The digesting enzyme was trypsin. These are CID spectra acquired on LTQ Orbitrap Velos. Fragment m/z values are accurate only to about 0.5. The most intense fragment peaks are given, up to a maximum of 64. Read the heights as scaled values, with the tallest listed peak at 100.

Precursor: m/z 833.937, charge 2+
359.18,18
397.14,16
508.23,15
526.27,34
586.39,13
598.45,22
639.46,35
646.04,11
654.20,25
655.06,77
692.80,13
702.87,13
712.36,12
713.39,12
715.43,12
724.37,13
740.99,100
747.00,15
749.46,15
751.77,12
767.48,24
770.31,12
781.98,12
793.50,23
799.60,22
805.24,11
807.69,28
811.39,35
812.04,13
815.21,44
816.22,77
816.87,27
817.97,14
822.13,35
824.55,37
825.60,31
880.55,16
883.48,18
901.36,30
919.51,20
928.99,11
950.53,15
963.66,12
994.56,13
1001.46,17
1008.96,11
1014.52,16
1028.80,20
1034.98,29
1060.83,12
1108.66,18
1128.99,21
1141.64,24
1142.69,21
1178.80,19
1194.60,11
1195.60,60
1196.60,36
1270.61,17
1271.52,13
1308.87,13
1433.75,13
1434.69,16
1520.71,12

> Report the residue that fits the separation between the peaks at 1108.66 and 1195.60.
A residue mass of 87.03, that of serine (S), matches the observed gap of 86.94.

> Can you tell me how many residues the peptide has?
15 residues.

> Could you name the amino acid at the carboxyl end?
The residue is lysine (K).

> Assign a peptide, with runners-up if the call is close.
1) SVGDISNNLKIEYSK (prob. 99%)

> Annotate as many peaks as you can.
{"y3": 397.14, "y4": 526.27, "y5": 639.46, "y6": 767.48, "y7": 880.55, "y8": 994.56, "y9": 1108.66, "y10": 1195.60, "y10++": 598.45, "y11": 1308.87, "y11++": 655.06, "y12++": 712.36, "y13++": 740.99, "b4": 359.18, "b11": 1141.64, "b12": 1270.61, "b13": 1433.75, "b14": 1520.71, "y4-H2O": 508.23, "y6-H2O": 749.46, "b8-NH3": 770.31, "b9-NH3": 883.48, "precursor-H2O++": 824.55, "b11 isotope": 1142.69, "y10 isotope": 1196.60, "b12 isotope": 1271.52}

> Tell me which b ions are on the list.
b4, b11, b12, b13 and b14.